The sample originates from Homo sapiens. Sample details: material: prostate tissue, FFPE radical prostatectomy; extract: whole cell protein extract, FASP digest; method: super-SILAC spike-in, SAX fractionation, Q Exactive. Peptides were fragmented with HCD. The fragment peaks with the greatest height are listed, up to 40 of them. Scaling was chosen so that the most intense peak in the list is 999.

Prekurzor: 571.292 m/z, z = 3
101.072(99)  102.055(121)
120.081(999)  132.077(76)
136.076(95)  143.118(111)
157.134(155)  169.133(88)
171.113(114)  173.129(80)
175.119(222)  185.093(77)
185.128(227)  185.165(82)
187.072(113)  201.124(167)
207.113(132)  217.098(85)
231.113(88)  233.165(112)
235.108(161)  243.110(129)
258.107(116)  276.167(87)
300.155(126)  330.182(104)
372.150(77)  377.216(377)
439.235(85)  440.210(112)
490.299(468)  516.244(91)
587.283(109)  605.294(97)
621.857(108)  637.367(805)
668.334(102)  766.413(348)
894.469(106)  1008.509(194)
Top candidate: FSLADAVNQEFLTTR (0.99)
Mods: none | Calculated mass: 1710.8577 Da | Intensity explained: 85% | Protein: Desmin (DES, P17661) | Species: Homo sapiens | Observed mass: 1710.854 Da | Order not shown by the fragments: F1-S2, L3-A6
Peak identities: 120.081 -> Imm-F | 637.367 -> y5 | 490.299 -> y4 | 377.216 -> y3 | 766.413 -> y6 | 185.128 -> int. LA | 175.119 -> y1 | 1008.509 -> y8 | 201.124 -> int. SL | 235.108 -> b2 | 157.134 -> int. LA-CO | 207.113 -> a2 | 243.110 -> int. NQ | 300.155 -> int. LAD | 102.055 -> Imm-E | 258.107 -> int. QE | 171.113 -> int. AV | 187.072 -> int. AD | 143.118 -> int. AV-CO | 587.283 -> b6-H2O | 894.469 -> y7 | 330.182 -> b3-H2O | 101.072 -> Imm-Q | 605.294 -> b6 | 516.244 -> b5-H2O | 276.167 -> y2 | 217.098 -> b2-H2O | 173.129 -> int. SL-CO | 372.150 -> int. NQE